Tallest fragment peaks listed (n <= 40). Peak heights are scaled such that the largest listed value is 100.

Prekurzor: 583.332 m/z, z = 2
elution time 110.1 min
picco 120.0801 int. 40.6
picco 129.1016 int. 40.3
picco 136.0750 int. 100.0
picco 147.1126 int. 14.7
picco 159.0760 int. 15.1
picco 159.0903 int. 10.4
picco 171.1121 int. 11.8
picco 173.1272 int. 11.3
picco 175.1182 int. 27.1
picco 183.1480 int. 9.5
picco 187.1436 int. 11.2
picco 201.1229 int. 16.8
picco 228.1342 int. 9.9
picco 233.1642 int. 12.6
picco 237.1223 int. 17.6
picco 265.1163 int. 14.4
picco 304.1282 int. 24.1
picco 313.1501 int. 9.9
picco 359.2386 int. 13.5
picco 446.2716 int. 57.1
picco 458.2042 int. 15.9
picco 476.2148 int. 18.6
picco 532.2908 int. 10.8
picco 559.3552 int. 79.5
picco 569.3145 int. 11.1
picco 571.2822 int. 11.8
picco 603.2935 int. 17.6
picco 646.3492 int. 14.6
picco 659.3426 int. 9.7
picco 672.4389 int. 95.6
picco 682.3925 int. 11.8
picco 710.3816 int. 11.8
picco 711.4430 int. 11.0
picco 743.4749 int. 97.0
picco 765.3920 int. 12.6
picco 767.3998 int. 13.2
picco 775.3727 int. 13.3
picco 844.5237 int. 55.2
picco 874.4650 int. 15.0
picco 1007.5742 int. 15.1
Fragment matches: {"y1 +R": 175.12, "y3 +LA": 359.24, "y4 +S": 446.27, "y5 +L": 559.36, "y6 +L": 672.44, "y7 +A": 743.47, "y8 +T": 844.52, "b2 +GT": 159.08, "b3-H2O": 304.13, "b5-H2O": 476.21, "int(LS-CO)": 173.13, "int(LS)": 201.12, "int(TY-CO)": 237.12, "int(TY)": 265.12, "immonium Y": 136.08}
Candidates, best first: {"GTYTALLSLAR": 0.99}
Elemental formula: C52H88N14O16 | Protein: Tetratricopeptide repeat protein (CLOSTASPAR_05647, C0D8P8) | Location: 303-313 | Species: [Clostridium] asparagiforme

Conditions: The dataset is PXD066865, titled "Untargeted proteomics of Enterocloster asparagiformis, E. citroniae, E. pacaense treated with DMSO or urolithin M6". Sample details: material: cell lysate; treatment: vehicle (DMSO); time: 4 h. Proteins were proteolysed with trypsin. Mass spectrometer: Orbitrap Fusion.